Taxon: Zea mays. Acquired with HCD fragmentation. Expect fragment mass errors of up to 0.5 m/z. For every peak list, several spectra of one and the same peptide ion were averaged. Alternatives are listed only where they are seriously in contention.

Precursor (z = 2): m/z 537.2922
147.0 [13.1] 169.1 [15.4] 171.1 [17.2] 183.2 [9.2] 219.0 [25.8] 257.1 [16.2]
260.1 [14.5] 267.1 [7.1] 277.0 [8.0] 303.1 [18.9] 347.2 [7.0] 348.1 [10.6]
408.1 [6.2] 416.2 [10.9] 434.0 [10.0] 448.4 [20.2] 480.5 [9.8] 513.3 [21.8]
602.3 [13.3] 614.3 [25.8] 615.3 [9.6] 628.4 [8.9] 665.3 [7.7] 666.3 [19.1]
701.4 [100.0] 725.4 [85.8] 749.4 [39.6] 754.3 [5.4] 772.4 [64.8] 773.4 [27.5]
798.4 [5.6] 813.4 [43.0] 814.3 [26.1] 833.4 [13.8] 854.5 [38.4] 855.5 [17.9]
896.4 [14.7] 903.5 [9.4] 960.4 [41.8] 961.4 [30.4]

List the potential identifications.
LGMASTIPGAR
Probability correct: 95%

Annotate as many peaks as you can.
b2 = 171.1, y5^2 = 257.1, y3 = 303.1, y5 = 513.3, y6 = 614.3, y6 13C = 615.3, y7 = 701.4, y8-H2O = 754.3, y8 = 772.4, y8 13C = 773.4, y9 = 903.5, y10 = 960.4, y10 13C = 961.4

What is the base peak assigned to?
m/z 701.4 is labelled y7, which refers to the last 7 residues (STIPGAR), charge 1+.

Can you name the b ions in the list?
b2.